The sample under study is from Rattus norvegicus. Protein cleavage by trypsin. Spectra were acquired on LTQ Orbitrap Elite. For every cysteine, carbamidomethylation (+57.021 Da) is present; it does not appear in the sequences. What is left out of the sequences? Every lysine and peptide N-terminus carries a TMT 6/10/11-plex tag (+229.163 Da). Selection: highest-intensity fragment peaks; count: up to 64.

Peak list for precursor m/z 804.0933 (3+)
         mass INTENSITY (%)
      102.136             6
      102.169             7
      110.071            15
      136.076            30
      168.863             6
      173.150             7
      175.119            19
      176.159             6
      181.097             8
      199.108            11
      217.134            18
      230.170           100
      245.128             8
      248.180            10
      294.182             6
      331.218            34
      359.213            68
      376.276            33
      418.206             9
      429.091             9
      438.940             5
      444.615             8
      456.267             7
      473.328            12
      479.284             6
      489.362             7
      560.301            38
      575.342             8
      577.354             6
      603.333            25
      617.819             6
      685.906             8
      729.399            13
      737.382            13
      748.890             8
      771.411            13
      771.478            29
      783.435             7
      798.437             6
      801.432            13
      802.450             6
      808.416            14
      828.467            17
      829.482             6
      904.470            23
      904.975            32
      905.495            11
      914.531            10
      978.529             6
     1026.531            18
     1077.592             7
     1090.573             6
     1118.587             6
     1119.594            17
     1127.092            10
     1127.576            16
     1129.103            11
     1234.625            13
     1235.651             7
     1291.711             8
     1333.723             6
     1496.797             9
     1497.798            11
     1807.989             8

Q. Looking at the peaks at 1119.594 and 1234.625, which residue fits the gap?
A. Peak-to-peak difference 115.031; matches aspartate (D), residue mass 115.027.

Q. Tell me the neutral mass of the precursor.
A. That works out to 2409.258 Da: (m/z − 1.00728) × 3.

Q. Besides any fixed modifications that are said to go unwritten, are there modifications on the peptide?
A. Nope.

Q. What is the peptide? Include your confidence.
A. EPFPTIYVDSQKENER
Chance of being right: 99%

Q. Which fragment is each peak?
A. 136.076 [imm(Y)], 175.119 [y1], 230.170 [whole tag], 331.218 [a1], 359.213 [b1], 418.206 [y3], 456.267 [b2], 560.301 [y7 2+], 575.342 [a3], 603.333 [b3], 617.819 [y8 2+], 748.890 [y10 2+], 783.435 [b5-H2O], 801.432 [b5], 904.470 [y13 2+], 904.975 [y13 2+ isotope], 914.531 [b6], 1026.531 [y15 2+], 1077.592 [b7], 1118.587 [b15 2+], 1119.594 [y7], 1234.625 [y8]